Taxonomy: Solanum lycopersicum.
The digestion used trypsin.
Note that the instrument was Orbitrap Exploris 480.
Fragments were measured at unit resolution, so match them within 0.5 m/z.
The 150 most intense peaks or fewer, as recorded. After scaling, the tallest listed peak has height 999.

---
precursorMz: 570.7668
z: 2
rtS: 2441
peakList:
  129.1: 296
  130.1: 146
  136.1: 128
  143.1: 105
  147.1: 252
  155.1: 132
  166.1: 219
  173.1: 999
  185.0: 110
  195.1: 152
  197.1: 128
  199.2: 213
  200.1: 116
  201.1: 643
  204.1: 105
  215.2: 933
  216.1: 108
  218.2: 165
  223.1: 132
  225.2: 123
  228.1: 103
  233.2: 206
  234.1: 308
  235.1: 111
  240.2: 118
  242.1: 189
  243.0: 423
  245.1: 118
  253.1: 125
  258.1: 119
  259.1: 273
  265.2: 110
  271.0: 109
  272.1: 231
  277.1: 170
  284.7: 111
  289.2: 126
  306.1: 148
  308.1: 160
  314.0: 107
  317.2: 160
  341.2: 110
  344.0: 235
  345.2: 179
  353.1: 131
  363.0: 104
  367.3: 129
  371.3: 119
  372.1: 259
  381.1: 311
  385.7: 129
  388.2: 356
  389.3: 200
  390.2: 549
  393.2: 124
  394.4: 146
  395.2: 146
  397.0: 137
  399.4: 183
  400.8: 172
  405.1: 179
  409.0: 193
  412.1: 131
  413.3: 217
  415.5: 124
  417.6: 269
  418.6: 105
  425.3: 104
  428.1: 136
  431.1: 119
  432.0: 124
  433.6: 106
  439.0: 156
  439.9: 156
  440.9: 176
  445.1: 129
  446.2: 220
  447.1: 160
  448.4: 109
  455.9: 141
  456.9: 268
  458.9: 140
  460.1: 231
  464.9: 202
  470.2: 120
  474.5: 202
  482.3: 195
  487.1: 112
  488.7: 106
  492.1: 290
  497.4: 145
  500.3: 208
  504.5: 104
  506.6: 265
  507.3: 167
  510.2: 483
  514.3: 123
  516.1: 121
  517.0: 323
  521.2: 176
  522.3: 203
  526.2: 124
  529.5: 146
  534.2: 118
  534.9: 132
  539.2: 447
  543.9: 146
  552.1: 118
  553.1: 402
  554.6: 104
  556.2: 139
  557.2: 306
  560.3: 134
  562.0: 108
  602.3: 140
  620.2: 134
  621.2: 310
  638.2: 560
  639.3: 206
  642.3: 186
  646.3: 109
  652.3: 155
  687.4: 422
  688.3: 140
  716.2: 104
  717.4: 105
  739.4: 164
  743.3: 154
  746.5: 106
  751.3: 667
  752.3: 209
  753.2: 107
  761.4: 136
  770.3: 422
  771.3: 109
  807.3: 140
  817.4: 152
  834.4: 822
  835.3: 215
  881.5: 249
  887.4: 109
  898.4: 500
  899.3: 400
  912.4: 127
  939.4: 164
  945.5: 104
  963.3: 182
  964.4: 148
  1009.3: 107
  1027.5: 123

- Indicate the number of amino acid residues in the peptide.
  Its length is 9 residues.

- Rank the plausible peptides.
  LEM(+15.99)LQEM(+15.99)SK (high)

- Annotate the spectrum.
  129.1	y1-H2O
147.1	y1
215.2	a2
234.1	y2
243.0	b2
372.1	b3-H2O
381.1	y3
390.2	b3
510.2	y4
638.2	y5
639.3	y5 isotope
743.3	b6-NH3
751.3	y6
752.3	y6 isotope
898.4	y7
1027.5	y8

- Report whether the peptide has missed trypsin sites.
  Count: 0.

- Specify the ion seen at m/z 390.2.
  The ion b3 gives the peak at m/z 390.2; it corresponds to the first 3 residues (LEM), charge 1+.

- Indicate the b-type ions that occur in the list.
  b2 and b3.